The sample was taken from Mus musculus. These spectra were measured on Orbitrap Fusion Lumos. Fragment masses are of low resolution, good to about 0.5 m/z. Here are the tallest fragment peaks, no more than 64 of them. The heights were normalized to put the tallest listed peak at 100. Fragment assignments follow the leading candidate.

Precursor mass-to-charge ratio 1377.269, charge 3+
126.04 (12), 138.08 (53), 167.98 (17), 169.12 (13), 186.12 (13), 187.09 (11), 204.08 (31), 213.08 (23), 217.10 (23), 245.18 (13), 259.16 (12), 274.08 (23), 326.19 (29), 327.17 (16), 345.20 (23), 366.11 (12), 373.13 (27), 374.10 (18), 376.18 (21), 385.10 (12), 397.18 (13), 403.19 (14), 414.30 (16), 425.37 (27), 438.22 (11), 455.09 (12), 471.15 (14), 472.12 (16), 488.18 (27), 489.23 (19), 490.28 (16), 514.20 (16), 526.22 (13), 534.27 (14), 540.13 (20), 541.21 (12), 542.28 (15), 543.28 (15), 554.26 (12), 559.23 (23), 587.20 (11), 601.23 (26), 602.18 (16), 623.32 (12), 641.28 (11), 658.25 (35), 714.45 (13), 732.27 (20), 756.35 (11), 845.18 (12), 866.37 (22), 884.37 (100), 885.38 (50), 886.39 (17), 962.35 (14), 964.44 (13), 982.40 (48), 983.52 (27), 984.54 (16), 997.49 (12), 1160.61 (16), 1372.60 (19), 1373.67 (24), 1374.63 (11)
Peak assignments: none
Potential peptides: no reliable match